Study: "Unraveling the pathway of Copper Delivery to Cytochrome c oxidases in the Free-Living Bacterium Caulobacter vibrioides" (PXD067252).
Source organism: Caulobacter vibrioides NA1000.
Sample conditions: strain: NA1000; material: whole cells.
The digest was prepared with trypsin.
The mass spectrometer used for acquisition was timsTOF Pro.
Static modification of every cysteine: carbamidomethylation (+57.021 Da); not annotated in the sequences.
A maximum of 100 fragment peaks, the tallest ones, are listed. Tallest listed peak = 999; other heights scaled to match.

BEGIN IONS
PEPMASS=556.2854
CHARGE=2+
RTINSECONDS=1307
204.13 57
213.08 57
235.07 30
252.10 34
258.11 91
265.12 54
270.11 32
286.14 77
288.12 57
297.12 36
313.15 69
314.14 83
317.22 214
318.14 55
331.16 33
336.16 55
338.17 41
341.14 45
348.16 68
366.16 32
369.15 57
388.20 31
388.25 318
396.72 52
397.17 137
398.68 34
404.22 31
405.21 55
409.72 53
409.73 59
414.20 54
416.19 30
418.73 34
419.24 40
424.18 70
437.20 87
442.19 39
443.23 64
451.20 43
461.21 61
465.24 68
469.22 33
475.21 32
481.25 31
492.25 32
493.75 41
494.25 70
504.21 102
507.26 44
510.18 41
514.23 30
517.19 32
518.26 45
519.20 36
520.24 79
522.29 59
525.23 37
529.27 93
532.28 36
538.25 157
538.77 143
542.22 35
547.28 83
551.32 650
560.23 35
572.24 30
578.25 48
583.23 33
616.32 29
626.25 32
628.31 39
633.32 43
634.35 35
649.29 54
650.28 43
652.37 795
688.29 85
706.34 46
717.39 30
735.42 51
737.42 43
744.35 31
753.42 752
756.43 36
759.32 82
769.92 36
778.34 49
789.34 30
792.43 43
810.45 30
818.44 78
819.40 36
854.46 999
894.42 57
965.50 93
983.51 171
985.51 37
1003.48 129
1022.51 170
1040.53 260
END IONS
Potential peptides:
1) AGETTTYALGK [99%]
Molecular formula: C48H78N12O18; Mass error: +0.5 ppm; Intensity explained: 58%; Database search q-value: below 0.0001; From protein: Pirin-like protein CC_1473 (CC_1473, P58113); Species: Caulobacter vibrioides; Residues the ladder does not order: G10-K11
Annotation:
m/z 204.13: y2+
m/z 258.11: b3+
m/z 265.12: TY internal
m/z 270.11: GET-H2O internal
m/z 288.12: GET internal
m/z 317.22: y3+
m/z 318.14: TYA-H2O internal
m/z 336.16: TYA internal
m/z 341.14: b4-H2O+
m/z 348.16: TTY-H2O internal
m/z 366.16: TTY internal
m/z 388.25: y4+
m/z 405.21: YALG internal
m/z 418.73: y8-H2O++
m/z 437.20: TTYA internal
m/z 442.19: b5-H2O+
m/z 547.28: precursor-H2O++
m/z 551.32: y5+
m/z 634.35: y6-H2O+
m/z 652.37: y6+
m/z 753.42: y7+
m/z 854.46: y8+
m/z 965.50: y9-H2O+
m/z 983.51: y9+
m/z 1022.51: y10-H2O+
m/z 1040.53: y10+